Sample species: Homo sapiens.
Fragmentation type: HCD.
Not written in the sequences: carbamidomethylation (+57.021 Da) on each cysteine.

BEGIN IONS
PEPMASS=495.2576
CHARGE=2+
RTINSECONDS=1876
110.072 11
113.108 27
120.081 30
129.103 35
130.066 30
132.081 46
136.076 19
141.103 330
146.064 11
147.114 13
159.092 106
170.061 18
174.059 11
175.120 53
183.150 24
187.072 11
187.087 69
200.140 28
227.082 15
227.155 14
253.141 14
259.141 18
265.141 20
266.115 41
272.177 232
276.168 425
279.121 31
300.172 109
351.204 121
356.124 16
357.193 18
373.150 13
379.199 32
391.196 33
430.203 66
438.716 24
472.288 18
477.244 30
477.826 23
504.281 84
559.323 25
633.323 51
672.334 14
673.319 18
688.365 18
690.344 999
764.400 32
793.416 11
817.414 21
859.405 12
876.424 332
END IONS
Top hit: IWGEIDTR
Certainty: secure, 99%
PTMs: none | Elemental formula: C44H68N12O14 | Theoretical neutral mass: 988.4978 Da | Mass error: +2.9 ppm | Share of listed intensity explained: 69% | Cleavages seen: 7 of 7 | From protein: Geranylgeranyl transferase type-2 subunit beta (RABGGTB, P53611) | Organism: Homo sapiens | Observed mass: 988.501 Da | Residues whose order the peaks leave open: none
Peak labels: imm(W) 159.092; y1 175.120; internal-GE 187.072; y2-NH3 259.141; a2 272.177; y2 276.168; b2 300.172; b3 357.193; internal-WGE 373.150; y3 391.196; y7-NH3++ 430.203; y7++ 438.716; y4 504.281; y5 633.323; y6-H2O 672.334; y6-NH3 673.319; y6 690.344; y7-NH3 859.405; y7 876.424